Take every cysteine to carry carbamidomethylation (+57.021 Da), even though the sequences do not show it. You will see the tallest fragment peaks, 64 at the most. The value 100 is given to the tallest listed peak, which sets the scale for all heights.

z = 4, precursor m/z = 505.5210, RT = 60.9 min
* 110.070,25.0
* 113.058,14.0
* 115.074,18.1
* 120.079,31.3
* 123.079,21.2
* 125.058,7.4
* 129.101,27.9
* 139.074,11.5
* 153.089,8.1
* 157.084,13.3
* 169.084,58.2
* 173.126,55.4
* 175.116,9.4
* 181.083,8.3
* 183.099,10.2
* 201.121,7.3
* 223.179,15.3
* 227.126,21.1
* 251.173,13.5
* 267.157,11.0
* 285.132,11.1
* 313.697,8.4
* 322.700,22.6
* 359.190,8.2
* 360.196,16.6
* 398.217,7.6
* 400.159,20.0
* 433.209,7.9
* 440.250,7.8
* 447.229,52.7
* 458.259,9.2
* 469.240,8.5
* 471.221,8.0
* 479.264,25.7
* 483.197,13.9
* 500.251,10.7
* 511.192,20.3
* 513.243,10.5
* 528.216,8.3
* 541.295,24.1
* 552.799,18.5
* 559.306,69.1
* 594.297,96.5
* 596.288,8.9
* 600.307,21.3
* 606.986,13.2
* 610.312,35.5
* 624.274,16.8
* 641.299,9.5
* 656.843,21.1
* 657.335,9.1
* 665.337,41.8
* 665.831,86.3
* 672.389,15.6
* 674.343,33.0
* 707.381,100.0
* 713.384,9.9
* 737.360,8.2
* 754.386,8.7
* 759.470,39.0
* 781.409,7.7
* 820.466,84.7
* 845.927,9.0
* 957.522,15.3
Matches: {"SLKETLQDFHLIFSNAR": "99%"}
Mass error: -1.8 ppm
Bond coverage: 14 of 16
From protein: Transcription regulatory protein SNF2 (SNF2, P22082)
Order not shown by the fragments: S1-L2, N15-A16
Interpreted peaks: 110.070 [H immonium], 120.079 [F immonium], 173.126 [a2+], 175.116 [y1+], 201.121 [b2+], 285.132 [internal-FH], 359.190 [internal-KET], 360.196 [y3+], 398.217 [internal-FHL], 400.159 [internal-DFH], 440.250 [b4-H2O+], 447.229 [y4+], 458.259 [b4+], 479.264 [y8++], 513.243 [internal-DFHL], 528.216 [internal-QDFH], 541.295 [b5-H2O+], 552.799 [y9++], 559.306 [b5+], 594.297 [y5+], 600.307 [b10++], 606.986 [y15+++], 610.312 [y10++], 656.843 [b11++], 665.337 [y11-H2O++], 665.831 [y11-NH3++], 672.389 [b6+], 674.343 [y11++], 707.381 [y6+], 713.384 [b12++], 781.409 [y13++], 820.466 [y7+], 845.927 [y14++], 957.522 [y8+]

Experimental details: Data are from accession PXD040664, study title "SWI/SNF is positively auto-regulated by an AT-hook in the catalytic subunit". The sample is from Saccharomyces cerevisiae. Enzyme: trypsin. The peptide ions were fragmented by HCD; the mass spectrometer was LTQ Orbitrap Elite.